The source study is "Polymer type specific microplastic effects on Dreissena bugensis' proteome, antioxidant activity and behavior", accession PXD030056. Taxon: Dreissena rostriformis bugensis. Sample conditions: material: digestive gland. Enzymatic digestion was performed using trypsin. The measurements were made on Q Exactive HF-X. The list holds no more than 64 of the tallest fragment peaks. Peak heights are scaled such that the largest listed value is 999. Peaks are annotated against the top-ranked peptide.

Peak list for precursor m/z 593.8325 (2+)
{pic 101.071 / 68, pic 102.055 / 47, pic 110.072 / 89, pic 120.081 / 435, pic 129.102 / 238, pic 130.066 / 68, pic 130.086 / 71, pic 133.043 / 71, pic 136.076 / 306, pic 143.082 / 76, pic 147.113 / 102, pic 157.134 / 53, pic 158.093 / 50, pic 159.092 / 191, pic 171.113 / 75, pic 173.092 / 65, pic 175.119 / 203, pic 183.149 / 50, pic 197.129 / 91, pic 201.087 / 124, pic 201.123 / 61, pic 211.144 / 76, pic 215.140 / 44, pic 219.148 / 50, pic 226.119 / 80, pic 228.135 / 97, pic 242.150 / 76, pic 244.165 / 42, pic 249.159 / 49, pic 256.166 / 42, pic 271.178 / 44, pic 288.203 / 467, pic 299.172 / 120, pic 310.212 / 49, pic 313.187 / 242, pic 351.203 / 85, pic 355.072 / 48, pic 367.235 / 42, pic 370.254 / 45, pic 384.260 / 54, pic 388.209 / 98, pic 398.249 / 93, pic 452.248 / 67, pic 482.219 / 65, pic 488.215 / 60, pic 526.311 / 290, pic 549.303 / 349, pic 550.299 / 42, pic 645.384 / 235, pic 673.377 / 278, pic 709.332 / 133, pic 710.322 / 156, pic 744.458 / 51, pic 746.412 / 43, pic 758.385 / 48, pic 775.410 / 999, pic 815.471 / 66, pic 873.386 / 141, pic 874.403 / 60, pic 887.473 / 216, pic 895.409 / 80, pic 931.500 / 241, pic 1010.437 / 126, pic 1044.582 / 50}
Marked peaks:
* 175.119 = y1 +R
* 288.203 = y2 +I
* 550.299 = y4 +FD
* 775.410 = y6 +PQ
* 388.209 = y6++
* 931.500 = y8 +GV
* 1044.582 = y9 +I
* 143.082 = b2 +AA
* 256.166 = b3 +I
* 313.187 = b4 +G
* 158.093 = y1-NH3
* 271.178 = y2-NH3
* 758.385 = y6-NH3
* 171.113 = int IG
* 197.129 = int VP
* 226.119 = int PQ
* 242.150 = int AIG
* 367.235 = int IGVP
* 488.215 = int PQFD
* 101.071 = Imm-Q
* 120.081 = Imm-F
Possible sequences: {"AAIGVPQFDIR": "99%"}
Formula: C54H87N15O15
Theoretical neutral mass: 1185.6506 Da
Error: -0.1 ppm
Intensity explained: 43%
Cleavages seen: 7 of 10
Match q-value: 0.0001
Protein: Uncharacterized protein (DPMN_129800, A0A9D4K0V8)
Observed mass: 1185.650 Da
Likely interfering peptide: RQIQFVDWC[Carbamidomethyl]PTGFK [z=3] - y1 147.113, y3 351.203, b3 398.249, y4 452.248, b4 526.311, y5 549.303, b5 673.377, y6 709.332, b7 887.473, y7 895.409, y8 1010.437